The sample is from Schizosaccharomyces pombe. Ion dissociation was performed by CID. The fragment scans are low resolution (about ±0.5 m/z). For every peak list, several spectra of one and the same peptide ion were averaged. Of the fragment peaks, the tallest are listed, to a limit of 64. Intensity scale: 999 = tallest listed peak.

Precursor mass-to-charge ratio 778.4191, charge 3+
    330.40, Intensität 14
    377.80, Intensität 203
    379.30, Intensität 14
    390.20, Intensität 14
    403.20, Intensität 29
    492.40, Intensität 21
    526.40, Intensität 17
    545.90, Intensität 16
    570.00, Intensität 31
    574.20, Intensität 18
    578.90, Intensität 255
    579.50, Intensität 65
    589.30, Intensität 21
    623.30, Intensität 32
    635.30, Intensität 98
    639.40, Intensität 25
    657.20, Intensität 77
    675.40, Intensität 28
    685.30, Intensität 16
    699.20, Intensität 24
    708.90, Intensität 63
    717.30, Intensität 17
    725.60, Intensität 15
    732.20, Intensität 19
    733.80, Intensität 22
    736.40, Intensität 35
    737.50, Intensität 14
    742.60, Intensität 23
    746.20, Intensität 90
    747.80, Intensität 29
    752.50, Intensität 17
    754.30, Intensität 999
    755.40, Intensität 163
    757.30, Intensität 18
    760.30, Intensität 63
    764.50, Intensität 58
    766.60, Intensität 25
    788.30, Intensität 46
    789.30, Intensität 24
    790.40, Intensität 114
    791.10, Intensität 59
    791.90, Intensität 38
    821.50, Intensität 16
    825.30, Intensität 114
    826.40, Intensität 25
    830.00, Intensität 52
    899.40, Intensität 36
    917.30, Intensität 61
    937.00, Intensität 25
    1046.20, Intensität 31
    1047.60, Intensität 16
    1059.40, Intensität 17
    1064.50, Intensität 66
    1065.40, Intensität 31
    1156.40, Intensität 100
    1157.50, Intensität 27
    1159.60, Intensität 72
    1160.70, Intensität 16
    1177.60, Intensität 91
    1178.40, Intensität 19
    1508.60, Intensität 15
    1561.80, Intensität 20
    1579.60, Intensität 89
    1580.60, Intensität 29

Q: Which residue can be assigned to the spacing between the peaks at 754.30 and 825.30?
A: A gap of 71.00 fits alanine (A), residue mass 71.04.

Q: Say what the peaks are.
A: 657.20 y(6) | 754.30 y(7) +P | 377.80 y(7) 2+ | 825.30 y(8) +A | 1059.40 y(10) +SF | 1156.40 y(11) +P | 578.90 y(11) 2+ | 635.30 y(12) 2+ +L | 708.90 y(13) 2+ +F | 937.00 y(17) 2+ | 675.40 b(6) | 788.30 b(7) +I | 917.30 b(8) +E | 1064.50 b(9) +F | 1177.60 b(10) +L | 589.30 b(10) 2+ | 1579.60 b(14) | 790.40 b(14) 2+ | 899.40 b(8)-H2O | 1159.60 b(10)-H2O | 746.20 b(13)-H2O 2+ or b(13)-NH3 2+ | 755.40 y(7) M+1 | 789.30 b(7) M+1 | 826.40 y(8) M+1 | 1065.40 b(9) M+1 | 1157.50 y(11) M+1 | 1160.70 b(10)-H2O M+1 | 1178.40 b(10) M+1 | 1580.60 b(14) M+1

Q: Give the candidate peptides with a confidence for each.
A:
  FSILTLIEFLPSFAPPPSNDK (prob. 0.99)

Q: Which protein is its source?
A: Intermembrane lipid transfer protein vps1302 (vps1302, O42926), residues 938 to 958.

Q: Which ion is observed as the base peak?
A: Ion y(7) is the peak at m/z 754.30: the last 7 residues (PPPSNDK), charge 1+.

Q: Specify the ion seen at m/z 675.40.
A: The m/z 675.40 peak is b(6), meaning the first 6 residues (FSILTL), charge 1+.